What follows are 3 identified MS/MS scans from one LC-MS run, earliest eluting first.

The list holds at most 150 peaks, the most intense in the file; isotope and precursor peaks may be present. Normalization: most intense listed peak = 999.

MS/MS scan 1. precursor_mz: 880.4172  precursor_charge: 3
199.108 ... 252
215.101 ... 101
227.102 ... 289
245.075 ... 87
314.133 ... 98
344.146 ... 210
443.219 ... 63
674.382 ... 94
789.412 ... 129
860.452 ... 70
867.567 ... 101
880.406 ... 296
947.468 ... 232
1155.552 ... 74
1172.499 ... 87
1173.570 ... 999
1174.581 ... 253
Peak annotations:
674.38,y6
789.41,y7 +D
860.45,y8 +A
947.47,y9 +S
1173.57,y11 +PE
215.10,b2 +VD
344.15,b3 +E
443.22,b4 +V
1155.55,y11-H2O
1172.50,b11-H2O
199.11,int PE-CO
227.10,int PE
245.08,int DE
314.13,int PES
1174.58,y11 iso1
Likeliest peptide: VDEVSSNEQTTYLPESADATQVQK
Confidence in the match: 90%
Mass error: +2.0 ppm
Share of listed intensity explained: 88%
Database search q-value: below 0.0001
Order not shown by the fragments: V1-D2, S5-L13, P14-E15, A19-K24

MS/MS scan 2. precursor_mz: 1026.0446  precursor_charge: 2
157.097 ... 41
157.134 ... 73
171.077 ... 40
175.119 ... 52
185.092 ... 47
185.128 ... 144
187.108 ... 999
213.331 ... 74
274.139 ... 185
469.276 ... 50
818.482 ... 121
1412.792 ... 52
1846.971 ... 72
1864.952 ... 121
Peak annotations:
187.11,y2 +PA
274.14,y3 +S
185.13,b2 +AI
469.28,b5 +VNA
818.48,b8 +VLH
1412.79,b14
1846.97,b18-H2O
157.13,a2
157.10,int SP-CO
185.09,int SP
Likeliest peptide: AIVNAVLHPGPELTTYTSPA
Confidence in the match: 90%
Mass error: +0.6 ppm
Share of listed intensity explained: 86%
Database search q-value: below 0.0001
Order not shown by the fragments: A1-I2, V3-A5, V6-H8, P9-T14, T15-T17, P19-A20

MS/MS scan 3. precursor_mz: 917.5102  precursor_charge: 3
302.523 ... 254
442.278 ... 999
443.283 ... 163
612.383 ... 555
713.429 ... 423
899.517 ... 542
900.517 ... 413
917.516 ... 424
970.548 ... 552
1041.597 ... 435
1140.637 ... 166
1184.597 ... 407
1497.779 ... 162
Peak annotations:
442.28,y4
612.38,y6 +GI
713.43,y7 +T
899.52,y8 +W
970.55,y9 +A
1041.60,y10 +A
1140.64,y11 +V
1184.60,b10
1497.78,b13 +IAE
443.28,y4 iso1
900.52,y8 iso1
Likeliest peptide: LLREVVTEDEIAEIVAAWTGIPVAR
Confidence in the match: 90%
Mass error: +2.7 ppm
Share of listed intensity explained: 88%
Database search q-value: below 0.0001
Protein match: Chaperone protein ClpB (clpB_1, A0A4Y4B7Q1)
Residues: 534-558
Order not shown by the fragments: L1-E10, I11-E13, G20-I21, P22-R25

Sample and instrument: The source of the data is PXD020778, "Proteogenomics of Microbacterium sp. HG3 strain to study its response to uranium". The analysed material came from Microbacterium sp. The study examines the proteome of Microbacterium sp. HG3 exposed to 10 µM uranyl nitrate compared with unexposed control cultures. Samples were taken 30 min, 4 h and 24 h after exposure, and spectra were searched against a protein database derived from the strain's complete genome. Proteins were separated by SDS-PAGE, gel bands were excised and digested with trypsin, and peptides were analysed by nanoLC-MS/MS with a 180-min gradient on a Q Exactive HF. Recorded for this sample: strain: HG3. For digestion, trypsin was used. The spectra were recorded on Q Exactive HF.